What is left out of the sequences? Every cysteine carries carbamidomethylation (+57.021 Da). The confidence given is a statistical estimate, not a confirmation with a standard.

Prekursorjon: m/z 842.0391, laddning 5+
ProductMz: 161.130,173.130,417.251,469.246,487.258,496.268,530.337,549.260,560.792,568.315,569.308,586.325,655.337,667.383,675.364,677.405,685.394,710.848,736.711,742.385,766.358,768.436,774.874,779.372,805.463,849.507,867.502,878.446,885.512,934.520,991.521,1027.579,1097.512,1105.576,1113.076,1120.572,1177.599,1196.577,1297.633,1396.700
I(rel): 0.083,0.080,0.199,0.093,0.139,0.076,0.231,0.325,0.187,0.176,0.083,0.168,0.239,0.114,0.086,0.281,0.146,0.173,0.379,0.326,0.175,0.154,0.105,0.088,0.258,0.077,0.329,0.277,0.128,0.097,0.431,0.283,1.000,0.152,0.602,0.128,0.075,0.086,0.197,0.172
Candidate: EVSSM(ox)VLTKMKEIAEAYLGKTVTNAVVTVPAYFNDSQR
Confidence in the match: unlikely, 35%
Competing matches: EVSSMVLTKM(ox)KEIAEAYLGKTVTNAVVTVPAYFNDSQR (unlikely, 25%)
Same sequence; the site is what is uncertain.
Precursor neutral mass: 4205.159 Da
Marked peaks under the best match: [(766.358, "y6"), (1097.512, "y9"), (549.260, "y9(2+)"), (1196.577, "y10"), (1297.633, "y11"), (1396.700, "y12"), (991.521, "b9"), (496.268, "b9(2+)"), (1113.076, "b20(2+)"), (742.385, "b20(3+)"), (487.258, "b9-H2O(2+)")]

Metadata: Source species: Homo sapiens. Fragmented by HCD.